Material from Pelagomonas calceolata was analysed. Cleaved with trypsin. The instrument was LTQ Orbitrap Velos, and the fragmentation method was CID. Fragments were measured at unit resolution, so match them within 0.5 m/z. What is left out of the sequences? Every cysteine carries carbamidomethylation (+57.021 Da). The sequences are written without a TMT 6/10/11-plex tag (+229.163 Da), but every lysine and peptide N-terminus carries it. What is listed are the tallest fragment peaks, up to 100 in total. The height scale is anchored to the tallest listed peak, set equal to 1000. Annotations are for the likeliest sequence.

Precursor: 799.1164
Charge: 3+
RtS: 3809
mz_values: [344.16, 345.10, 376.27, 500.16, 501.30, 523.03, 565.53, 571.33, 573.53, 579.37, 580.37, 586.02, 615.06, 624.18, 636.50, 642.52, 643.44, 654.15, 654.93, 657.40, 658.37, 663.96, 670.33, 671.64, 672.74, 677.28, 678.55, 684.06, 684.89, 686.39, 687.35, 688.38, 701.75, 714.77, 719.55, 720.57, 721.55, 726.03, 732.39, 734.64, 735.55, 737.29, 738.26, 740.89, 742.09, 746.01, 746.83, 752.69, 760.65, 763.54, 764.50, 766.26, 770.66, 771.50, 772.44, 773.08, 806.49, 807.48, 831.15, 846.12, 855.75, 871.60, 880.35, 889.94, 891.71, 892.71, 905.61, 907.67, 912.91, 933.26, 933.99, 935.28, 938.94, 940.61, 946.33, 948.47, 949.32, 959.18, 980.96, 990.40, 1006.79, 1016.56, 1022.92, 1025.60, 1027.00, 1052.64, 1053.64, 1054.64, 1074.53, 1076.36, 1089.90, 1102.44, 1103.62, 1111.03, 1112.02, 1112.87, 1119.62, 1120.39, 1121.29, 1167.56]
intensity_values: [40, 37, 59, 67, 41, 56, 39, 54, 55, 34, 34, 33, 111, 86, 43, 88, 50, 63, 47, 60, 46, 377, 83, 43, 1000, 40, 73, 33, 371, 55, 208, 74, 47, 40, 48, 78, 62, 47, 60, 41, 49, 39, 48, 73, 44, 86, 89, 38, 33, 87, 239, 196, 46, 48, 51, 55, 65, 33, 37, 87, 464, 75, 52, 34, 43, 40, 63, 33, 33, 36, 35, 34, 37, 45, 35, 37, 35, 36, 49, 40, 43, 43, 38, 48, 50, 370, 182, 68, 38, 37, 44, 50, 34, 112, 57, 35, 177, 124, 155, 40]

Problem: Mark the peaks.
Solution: y7 = 719.55, y8 +S = 806.49, y9 +V = 905.61, y10 +F = 1052.64, y11 +D = 1167.56, b4 = 687.35, b7 2+ +KLA = 615.06, b8 2+ +D = 672.74, b9 2+ +F = 746.01, b17 2+ = 1111.03, y14-H2O 2+ = 846.12, b4-NH3 = 670.33, b4 13C = 688.38, y8 13C = 807.48, y10 13C = 1053.64

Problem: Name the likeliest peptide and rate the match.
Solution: DRADKLADFVSTLSAATR
Chance of being right: 99%